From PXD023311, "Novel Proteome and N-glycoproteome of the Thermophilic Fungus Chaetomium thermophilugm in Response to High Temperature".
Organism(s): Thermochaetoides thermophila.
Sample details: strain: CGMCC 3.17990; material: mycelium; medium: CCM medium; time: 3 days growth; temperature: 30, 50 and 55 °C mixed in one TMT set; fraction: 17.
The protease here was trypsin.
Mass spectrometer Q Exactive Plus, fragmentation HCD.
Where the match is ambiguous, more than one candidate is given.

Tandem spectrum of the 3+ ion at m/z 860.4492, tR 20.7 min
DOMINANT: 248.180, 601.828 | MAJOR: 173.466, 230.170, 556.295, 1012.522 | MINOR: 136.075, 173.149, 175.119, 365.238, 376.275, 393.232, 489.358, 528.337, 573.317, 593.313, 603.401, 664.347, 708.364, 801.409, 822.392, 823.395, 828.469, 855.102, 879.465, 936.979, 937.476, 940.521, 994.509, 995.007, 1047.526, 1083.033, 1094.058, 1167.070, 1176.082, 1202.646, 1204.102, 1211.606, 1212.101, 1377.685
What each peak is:
ion	m/z
y1 +K[TMT6plex]	376.275
y2 +I	489.358
y7	1202.646
y7²⁺	601.828
y15²⁺	1012.522
y16²⁺ +Y	1094.058
b1 +[TMT6plex]-Y	393.232
b2 +Y	556.295
b10	1377.685
y7-NH3²⁺	593.313
a1	365.238
Imm-Y	136.075
cleaved tag	230.170
Putative IDs:
1) [TMT6plex]-YYPPGNELVDPNRE[Carbamidomethyl]C[Carbamidomethyl]IK[TMT6plex] [long shot]